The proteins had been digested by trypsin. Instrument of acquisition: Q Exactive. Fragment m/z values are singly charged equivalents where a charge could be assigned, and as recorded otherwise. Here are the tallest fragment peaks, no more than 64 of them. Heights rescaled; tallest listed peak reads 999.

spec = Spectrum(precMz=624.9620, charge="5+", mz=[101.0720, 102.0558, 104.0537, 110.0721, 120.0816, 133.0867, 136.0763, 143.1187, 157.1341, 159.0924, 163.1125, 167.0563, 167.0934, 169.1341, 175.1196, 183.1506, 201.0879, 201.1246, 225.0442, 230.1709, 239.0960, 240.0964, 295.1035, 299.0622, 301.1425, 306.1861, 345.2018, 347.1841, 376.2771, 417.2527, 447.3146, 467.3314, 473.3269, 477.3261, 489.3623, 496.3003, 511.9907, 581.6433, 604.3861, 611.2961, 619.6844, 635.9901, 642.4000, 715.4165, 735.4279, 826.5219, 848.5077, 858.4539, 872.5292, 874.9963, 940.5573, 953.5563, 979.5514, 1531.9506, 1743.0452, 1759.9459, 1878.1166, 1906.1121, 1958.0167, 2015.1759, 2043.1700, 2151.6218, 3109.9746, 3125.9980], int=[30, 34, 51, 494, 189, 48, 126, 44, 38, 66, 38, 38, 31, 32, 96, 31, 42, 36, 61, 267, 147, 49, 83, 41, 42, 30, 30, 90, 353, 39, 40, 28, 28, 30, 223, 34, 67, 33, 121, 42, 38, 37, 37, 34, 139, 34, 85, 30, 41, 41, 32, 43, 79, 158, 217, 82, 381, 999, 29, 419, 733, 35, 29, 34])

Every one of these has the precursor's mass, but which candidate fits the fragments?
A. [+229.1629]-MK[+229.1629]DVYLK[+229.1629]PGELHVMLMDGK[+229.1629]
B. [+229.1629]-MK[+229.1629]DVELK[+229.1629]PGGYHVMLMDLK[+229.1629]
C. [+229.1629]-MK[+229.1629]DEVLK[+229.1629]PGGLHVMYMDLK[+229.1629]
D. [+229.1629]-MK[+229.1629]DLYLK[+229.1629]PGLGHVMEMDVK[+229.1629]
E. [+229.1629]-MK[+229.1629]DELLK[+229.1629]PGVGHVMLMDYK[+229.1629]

The peptide is [+229.1629]-MK[+229.1629]DVELK[+229.1629]PGGYHVMLMDLK[+229.1629] (B).

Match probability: 99%
Fragment matches:
b11: 1906.1121
b12: 2043.1700
imm H: 110.0721
a12: 2015.1759
a11: 1878.1166
y1: 376.2771
cleaved tag: 230.1709
y2: 489.3623
b10: 1743.0452
b7: 1531.9506
y4: 735.4279
imm Y: 136.0763
y3: 604.3861
y5: 848.5077
y6: 979.5514
imm M: 104.0537
b11++: 953.5563
internal PGGYHV: 611.2961
b3++: 417.2527
imm E: 102.0558